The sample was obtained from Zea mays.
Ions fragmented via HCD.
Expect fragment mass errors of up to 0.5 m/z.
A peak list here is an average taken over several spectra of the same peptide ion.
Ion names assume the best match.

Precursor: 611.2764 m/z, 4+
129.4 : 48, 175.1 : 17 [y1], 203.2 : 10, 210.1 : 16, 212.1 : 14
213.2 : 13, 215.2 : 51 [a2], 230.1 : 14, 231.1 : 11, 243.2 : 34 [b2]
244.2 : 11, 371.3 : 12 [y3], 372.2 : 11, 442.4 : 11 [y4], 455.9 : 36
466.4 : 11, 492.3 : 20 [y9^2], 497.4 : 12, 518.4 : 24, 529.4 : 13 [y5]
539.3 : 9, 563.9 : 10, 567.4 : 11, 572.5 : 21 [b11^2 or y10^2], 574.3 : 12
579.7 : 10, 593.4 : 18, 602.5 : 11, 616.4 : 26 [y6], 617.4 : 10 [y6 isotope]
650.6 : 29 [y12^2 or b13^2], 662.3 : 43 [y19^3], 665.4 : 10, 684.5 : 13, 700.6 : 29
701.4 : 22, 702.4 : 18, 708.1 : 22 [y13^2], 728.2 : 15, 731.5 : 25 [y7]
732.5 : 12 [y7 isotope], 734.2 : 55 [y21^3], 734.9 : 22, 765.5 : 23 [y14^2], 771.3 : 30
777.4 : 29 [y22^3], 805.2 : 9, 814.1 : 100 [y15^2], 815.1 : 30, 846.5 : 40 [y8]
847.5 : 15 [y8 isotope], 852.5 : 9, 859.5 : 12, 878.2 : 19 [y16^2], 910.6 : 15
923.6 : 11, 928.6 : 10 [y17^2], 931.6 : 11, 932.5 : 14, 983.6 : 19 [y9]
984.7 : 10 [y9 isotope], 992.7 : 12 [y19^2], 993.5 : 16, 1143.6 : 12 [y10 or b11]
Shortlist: {"IETN(deam)GATKPDN(deam)GVC(cam)HDDSSAPVR": "99%"}
Formula: C98H156N30O41S | Theoretical neutral mass: 2441.0765 Da